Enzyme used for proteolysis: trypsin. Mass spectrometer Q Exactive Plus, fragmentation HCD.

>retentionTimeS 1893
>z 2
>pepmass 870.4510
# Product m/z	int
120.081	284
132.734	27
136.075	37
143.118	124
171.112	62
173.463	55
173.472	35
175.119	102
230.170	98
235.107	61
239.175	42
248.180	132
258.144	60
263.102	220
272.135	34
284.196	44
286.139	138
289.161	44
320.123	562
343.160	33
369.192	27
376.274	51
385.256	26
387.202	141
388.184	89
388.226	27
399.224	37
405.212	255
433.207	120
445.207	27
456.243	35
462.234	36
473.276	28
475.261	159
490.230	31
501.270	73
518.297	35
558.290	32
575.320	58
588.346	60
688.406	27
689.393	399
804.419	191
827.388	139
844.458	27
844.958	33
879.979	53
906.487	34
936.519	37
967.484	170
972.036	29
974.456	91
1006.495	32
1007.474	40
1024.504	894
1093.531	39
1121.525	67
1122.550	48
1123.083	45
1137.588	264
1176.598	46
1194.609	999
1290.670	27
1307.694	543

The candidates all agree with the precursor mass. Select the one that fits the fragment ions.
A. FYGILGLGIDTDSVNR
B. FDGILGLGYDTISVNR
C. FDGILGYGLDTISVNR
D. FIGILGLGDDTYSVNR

Answer: B (FDGILGLGYDTISVNR). Count the b and y ions that match: 4 for A, 15 for B, 13 for C and 4 for D.

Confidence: 0.99
Identified fragments: y11+ = 1194.61; y9+ = 1024.50; b3+ = 320.12; y12+ = 1307.69; y6+ = 689.39; immonium F = 120.08; y10+ = 1137.59; a4+ = 405.21; b2+ = 263.10; y7+ = 804.42; y8+ = 967.48; y4+ = 475.26; internal DGI = 286.14; internal GI-CO = 143.12; b4+ = 433.21; y1+ = 175.12; internal GI = 171.11; a2+ = 235.11; y5+ = 588.35; y11-H2O+ = 1176.60; y2+ = 289.16; internal GIL = 284.20; y9-NH3+ = 1007.47; immonium Y = 136.08; internal DGIL = 399.22; y2-NH3+ = 272.14; y9-H2O+ = 1006.50; y12-NH3+ = 1290.67; y3+ = 388.23